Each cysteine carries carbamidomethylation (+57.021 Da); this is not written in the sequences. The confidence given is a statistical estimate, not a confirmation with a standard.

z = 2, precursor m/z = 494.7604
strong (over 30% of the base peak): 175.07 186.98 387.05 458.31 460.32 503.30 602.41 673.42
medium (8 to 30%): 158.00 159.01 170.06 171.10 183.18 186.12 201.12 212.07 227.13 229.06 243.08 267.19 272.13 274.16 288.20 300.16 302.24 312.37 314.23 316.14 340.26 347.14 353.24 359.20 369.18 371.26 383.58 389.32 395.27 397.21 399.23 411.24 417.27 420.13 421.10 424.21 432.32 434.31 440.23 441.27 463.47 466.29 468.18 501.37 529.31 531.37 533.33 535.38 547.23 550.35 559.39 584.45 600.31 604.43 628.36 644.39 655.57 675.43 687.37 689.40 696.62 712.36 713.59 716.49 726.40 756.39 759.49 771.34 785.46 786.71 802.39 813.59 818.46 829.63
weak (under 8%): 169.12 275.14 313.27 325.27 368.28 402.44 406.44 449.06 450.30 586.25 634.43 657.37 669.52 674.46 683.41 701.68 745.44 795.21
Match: GEEAVNTLR (confident, 99%)
Mods: none | Molecular formula: C40H69N13O16 | Theoretical neutral mass: 987.4985 Da | Precursor error: +7.8 ppm | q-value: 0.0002 | Protein: Short chain dehydrogenase family protein (CGC20_0400, A0A3S7X8Y7) | Protein's organism: Leishmania donovani | Precursor neutral mass: 987.506 Da | Order not shown by the fragments: G1-E2, T7-L8
Peaks accounted for: {"y4": 503.30, "y5": 602.41, "y6": 673.42, "b4": 387.05, "b2": 186.98, "y1": 175.07, "y3": 389.32, "y7": 802.39, "b5-H2O": 468.18, "y2 or a3": 288.20, "b3": 316.14, "b4-H2O": 369.18, "a2": 159.01, "b6": 600.31, "b7-H2O": 683.41, "b2-H2O": 169.12, "y6 13C": 674.46}

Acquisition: In terms of species, the sample is from Leishmania donovani. Conditions of this sample: strain: HU3; material: promastigote cells; time: mid-logarithmic growth phase; medium: RPMI with 10% fetal bovine serum and hemin. Digestion of the proteins employed trypsin. Mass spectrometer: LTQ Orbitrap Velos. Low-resolution MS/MS; allow 0.5 m/z on fragment masses.